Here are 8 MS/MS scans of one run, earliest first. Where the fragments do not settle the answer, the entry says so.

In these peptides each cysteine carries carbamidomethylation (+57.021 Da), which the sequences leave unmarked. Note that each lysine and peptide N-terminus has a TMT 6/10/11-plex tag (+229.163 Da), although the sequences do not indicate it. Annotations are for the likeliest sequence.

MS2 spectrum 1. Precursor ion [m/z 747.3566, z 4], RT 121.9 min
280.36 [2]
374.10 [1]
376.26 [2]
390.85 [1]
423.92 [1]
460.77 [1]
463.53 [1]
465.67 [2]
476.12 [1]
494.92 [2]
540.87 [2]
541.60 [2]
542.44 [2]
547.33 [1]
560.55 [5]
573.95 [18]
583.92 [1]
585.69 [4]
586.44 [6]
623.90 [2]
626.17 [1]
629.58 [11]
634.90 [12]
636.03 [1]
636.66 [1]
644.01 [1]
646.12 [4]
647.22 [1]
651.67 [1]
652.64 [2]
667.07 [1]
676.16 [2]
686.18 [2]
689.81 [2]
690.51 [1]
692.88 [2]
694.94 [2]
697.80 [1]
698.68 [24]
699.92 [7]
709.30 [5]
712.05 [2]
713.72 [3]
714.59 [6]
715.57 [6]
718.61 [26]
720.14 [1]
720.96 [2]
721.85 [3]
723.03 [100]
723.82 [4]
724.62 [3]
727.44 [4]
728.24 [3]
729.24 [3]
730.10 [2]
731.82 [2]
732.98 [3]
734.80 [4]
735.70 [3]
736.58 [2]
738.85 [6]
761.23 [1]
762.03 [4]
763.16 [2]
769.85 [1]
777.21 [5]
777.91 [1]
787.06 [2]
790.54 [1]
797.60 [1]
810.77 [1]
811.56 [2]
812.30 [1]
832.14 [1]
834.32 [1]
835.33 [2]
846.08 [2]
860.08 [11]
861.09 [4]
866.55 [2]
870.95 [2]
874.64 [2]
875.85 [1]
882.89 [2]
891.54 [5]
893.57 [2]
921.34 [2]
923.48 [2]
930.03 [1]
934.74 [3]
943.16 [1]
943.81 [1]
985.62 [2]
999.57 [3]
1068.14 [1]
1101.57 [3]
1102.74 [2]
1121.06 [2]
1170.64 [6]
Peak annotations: 560.55 is y3, 573.95 is y11+++, 891.54 is b7, 1101.57 is b9, 542.44 is y3-H2O, 999.57 is y14-H3PO4++, 629.58 is y4-H3PO4 or y12+++, 718.61 is y8++ or y15+++, 860.08 is y11++ or b14++, 723.03 is prec-H3PO4++++, 1102.74 is b9 iso1
Possible peptides:
  TESVTSGPLS(+79.97)PEGS(+79.97)PSKS(+79.97)PSK (likely)
  TESVTSGPLS(+79.97)PEGS(+79.97)PS(+79.97)KSPSK (unlikely)
The doubt is over which residue is modified.

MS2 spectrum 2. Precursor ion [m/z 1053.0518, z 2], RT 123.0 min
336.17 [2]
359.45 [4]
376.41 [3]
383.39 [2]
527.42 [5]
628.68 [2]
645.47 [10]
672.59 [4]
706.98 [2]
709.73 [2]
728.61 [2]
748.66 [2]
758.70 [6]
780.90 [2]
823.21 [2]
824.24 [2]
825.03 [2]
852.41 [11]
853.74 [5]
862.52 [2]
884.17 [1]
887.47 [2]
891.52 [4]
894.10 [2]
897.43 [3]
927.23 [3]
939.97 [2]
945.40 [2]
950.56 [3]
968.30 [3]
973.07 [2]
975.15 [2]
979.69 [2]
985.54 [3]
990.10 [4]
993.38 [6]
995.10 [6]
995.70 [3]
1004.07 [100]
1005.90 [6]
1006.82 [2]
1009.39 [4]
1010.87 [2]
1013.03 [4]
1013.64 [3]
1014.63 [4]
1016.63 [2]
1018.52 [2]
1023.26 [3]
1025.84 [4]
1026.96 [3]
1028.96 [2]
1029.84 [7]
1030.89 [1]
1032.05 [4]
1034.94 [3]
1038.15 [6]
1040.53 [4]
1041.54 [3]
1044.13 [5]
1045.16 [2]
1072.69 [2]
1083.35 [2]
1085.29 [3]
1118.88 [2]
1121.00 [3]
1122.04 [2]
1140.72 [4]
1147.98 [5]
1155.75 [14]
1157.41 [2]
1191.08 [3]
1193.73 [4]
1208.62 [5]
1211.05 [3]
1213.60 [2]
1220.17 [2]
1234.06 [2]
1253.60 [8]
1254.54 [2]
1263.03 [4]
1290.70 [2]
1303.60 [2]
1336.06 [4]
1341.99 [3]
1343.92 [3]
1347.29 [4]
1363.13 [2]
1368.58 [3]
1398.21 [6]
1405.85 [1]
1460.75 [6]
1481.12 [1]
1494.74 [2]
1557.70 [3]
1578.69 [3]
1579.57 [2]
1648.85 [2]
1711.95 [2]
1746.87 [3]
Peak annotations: 376.41 is y1, 645.47 is y4, 758.70 is y5, 1029.84 is y8, 1253.60 is y10, 1746.87 is y15, 527.42 is b3, 852.41 is b6, 1460.75 is b12, 1557.70 is b13, 1155.75 is y10-H3PO4, 1648.85 is y15-H3PO4, 891.52 is b7-H2O, 1711.95 is b15-H2O, 1004.07 is prec-H3PO4++, 1030.89 is y8 iso1, 1254.54 is y10 iso1
Possible peptides:
  EPAPLN(+0.98)GS(+79.97)AAELPATK (possible)

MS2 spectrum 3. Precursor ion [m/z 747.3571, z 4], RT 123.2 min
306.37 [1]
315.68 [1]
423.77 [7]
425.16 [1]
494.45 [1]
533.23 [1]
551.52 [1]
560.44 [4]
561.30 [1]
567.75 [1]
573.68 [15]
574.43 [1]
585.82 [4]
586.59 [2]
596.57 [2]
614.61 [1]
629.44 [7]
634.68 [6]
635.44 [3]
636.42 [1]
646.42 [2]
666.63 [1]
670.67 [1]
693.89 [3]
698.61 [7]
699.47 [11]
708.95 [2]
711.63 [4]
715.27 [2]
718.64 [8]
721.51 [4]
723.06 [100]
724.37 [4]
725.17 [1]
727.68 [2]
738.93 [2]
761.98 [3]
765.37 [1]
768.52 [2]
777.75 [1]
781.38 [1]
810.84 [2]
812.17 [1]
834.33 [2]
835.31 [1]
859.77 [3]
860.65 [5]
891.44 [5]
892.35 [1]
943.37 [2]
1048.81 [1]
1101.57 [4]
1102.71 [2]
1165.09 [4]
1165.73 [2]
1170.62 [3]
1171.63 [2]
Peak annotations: 560.44 is y3, 573.68 is y11+++, 834.33 is b6, 891.44 is b7, 1101.57 is b9, 738.93 is b12-H2O++, 1165.09 is b18-H3PO4++, 718.64 is y15+++ or y8++, 723.06 is prec-H3PO4++++, 561.30 is y3 iso1, 835.31 is b6 iso1, 892.35 is b7 iso1, 1102.71 is b9 iso1
Possible peptides:
  TESVTSGPLS(+79.97)PEGS(+79.97)PSKS(+79.97)PSK (likely)
  TESVTSGPLS(+79.97)PEGS(+79.97)PS(+79.97)KSPSK (unlikely)
  TESVTSGPLS(+79.97)PEGSPS(+79.97)KS(+79.97)PSK (unlikely)
The doubt is over which residue is modified.

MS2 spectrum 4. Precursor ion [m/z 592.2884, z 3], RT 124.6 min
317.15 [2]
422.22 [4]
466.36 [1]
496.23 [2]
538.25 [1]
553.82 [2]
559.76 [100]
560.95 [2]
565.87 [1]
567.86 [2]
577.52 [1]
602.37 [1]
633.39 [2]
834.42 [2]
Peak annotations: 496.23 is y4, 422.22 is y7++, 559.76 is prec-H3PO4+++
Possible peptides:
  SWVYS(+79.97)PLHYSAR (probable)

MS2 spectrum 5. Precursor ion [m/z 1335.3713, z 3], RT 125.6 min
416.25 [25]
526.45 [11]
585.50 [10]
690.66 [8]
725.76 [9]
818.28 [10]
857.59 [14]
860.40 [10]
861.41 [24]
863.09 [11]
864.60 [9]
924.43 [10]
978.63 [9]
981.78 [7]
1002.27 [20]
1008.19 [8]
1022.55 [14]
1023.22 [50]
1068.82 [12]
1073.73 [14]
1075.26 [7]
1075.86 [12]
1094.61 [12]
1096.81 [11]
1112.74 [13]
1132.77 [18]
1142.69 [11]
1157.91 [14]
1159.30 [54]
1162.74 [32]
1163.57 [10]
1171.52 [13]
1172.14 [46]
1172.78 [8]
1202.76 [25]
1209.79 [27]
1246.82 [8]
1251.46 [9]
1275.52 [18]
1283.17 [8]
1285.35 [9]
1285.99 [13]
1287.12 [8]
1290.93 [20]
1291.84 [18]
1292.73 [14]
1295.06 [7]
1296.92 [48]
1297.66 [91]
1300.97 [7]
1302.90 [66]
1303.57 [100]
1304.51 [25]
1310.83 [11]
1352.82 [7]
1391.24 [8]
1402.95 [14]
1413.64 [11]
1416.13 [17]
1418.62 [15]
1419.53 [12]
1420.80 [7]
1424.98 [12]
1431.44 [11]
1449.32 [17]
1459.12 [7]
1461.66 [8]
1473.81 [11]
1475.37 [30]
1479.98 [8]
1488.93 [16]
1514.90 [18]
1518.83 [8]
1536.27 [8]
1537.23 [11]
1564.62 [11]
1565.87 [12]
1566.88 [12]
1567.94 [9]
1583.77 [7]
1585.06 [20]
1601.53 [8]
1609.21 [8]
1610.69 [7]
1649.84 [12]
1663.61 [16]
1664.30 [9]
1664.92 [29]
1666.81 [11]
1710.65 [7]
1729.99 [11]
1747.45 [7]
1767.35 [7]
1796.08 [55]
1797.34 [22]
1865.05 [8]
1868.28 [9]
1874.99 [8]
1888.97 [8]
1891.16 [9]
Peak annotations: 861.41 is y6, 1073.73 is y8, 1663.61 is y14, 1583.77 is y26++, 416.25 is b2, 1518.83 is b12, 1022.55 is b15++, 1171.52 is b18++, 1290.93 is b21++, 1514.90 is b25++, 1142.69 is y9-H2O, 1565.87 is y14-H3PO4, 1664.92 is y15-H3PO4, 1251.46 is y21-H3PO4++, 1112.74 is b17-H2O++, 1609.21 is b28-H3PO4++, 1302.90 is prec-H3PO4+++
Possible peptides:
  ADPVLLNN(+0.98)HSNLKPAPTVPAAPS(+79.97)SPDATSEPK (unlikely)
  ADPVLLN(+0.98)NHSNLKPAPTVPAAPS(+79.97)SPDATSEPK (unlikely)
  ADPVLLNNHSN(+0.98)LKPAPTVPAAPS(+79.97)SPDATSEPK (unlikely)

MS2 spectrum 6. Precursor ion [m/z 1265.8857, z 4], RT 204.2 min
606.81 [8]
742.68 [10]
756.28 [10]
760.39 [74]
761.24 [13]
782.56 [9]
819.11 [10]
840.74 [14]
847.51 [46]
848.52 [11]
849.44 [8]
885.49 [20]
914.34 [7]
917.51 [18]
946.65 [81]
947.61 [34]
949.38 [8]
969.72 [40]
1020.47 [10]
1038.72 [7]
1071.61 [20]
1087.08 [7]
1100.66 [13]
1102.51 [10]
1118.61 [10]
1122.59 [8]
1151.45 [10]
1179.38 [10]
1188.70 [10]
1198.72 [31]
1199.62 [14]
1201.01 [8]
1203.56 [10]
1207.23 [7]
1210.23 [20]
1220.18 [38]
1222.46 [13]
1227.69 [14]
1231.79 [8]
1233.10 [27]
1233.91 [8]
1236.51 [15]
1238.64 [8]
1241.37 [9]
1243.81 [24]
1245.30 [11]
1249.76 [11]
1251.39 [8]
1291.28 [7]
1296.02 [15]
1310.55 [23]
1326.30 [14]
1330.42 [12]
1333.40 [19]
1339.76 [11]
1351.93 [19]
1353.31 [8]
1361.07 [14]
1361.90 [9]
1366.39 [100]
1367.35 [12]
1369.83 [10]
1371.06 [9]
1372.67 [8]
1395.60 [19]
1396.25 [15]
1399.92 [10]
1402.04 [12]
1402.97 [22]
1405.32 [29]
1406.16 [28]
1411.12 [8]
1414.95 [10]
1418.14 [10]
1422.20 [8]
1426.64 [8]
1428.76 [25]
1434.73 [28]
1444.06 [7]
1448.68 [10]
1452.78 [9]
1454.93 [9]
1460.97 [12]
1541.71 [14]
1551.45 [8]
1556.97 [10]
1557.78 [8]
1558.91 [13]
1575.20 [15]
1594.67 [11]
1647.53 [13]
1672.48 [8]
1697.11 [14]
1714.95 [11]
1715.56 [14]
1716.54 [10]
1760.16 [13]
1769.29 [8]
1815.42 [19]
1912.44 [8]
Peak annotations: 760.39 is y5, 847.51 is y6, 946.65 is y7, 1038.72 is y18++, 1087.08 is y19++, 756.28 is b5, 885.49 is b6, 969.72 is b13++, 1071.61 is b15++, 1122.59 is b16++, 1243.81 is b18++, 1361.07 is b20++, 1714.95 is b26++, 1227.69 is y10-H2O, 1411.12 is y25-H3PO4++, 1426.64 is y36-H3PO4+++, 1351.93 is y23++ or b20-H2O++, 1241.37 is prec-H3PO4++++, 761.24 is y5 iso1, 848.52 is y6 iso1, 947.61 is y7 iso1
Possible peptides:
  TQEPAEPQKDELLGFTDQSFS(+79.97)PEDAESLSVLSVVSPDTAK isolated at M+1 (possible)
  TQEPAEPQKDELLGFTDQS(+79.97)FSPEDAESLSVLSVVSPDTAK isolated at M+1 (unlikely)
  TQEPAEPQKDELLGFTDQSFSPEDAESLSVLS(+79.97)VVSPDTAK isolated at M+1 (unlikely)
The doubt is over which residue is modified.

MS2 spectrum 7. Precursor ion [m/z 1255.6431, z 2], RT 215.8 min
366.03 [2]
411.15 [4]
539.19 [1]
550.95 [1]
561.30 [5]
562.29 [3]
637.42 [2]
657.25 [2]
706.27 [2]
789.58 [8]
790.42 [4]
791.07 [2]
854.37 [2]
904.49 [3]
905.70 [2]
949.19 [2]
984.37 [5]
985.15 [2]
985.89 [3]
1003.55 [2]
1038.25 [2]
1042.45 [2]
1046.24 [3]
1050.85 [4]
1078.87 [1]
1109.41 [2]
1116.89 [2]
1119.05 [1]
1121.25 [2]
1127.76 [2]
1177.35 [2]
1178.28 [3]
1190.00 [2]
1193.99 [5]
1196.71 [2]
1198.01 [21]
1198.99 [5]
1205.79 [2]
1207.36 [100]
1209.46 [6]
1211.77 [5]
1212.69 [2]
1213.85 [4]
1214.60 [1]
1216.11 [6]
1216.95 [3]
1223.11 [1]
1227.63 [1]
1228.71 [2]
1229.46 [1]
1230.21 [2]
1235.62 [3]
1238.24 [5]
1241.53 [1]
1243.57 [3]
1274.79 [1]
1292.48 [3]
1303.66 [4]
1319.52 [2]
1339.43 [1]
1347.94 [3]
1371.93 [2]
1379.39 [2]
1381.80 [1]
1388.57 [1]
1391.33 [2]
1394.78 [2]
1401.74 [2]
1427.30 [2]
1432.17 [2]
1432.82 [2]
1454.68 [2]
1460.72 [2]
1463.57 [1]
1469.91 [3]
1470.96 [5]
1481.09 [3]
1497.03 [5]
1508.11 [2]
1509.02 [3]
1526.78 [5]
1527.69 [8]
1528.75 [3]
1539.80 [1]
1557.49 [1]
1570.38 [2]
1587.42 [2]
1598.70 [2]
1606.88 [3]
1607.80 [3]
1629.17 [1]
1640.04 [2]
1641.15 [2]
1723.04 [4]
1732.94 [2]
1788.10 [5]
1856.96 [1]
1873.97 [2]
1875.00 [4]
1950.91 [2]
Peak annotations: 561.30 is y5, 789.58 is y7, 904.49 is y8, 1003.55 is y9, 1469.91 is y14, 1526.78 is y15, 1873.97 is y18, 411.15 is b1, 984.37 is b6, 1606.88 is b13, 539.19 is b3-H3PO4, 1235.62 is b9-NH3, 790.42 is y7 iso1, 1607.80 is b13 iso1
Possible peptides:
  T(+79.97)PESFLGPNAALVDLDSLVSR (probable)

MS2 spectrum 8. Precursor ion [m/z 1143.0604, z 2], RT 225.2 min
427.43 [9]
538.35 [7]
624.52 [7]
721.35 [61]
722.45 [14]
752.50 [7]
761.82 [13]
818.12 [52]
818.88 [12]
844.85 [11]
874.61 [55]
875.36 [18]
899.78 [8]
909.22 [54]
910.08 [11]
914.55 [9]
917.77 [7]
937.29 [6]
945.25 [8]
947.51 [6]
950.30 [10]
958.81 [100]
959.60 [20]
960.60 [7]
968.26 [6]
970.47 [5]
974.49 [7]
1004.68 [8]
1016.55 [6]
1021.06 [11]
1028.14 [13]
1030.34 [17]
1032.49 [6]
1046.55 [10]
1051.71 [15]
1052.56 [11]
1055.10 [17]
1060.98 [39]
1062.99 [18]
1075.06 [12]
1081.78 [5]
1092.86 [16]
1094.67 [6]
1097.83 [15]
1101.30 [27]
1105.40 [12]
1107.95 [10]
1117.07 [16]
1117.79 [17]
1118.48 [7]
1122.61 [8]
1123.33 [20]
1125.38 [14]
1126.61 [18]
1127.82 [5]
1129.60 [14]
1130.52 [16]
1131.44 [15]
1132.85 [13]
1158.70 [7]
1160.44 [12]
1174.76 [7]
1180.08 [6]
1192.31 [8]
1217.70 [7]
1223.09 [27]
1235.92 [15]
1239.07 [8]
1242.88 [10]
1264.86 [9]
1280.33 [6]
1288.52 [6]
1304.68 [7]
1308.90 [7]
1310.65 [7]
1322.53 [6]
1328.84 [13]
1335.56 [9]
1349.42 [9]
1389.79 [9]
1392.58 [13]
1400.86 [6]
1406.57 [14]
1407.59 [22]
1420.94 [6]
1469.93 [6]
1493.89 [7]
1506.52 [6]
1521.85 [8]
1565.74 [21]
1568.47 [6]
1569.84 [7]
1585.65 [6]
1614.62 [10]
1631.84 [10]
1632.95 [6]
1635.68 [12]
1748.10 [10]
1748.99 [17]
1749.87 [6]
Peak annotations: 538.35 is y5, 950.30 is y9, 1051.71 is y10, 721.35 is b5, 818.12 is b6, 947.51 is b7, 1335.56 is b11, 1406.57 is b12, 1521.85 is b13, 427.43 is b3-H3PO4, 1016.55 is b8-H2O, 1308.90 is b12-H3PO4, 722.45 is b5 iso1, 1052.56 is y10 iso1
Possible peptides:
  GAS(+79.97)PVPESSLTADLLSVDAF (likely)

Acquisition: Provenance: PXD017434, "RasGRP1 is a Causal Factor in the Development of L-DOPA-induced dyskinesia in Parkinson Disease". Derived from Mus musculus. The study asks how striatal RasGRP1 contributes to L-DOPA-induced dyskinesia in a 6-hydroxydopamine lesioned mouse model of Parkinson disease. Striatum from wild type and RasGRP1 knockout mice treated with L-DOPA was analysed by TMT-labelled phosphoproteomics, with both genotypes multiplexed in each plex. Proteins were proteolysed with trypsin. Mass spectrometer: Orbitrap Fusion. Fragmentation method: CID. Fragment m/z values are accurate only to about 0.5.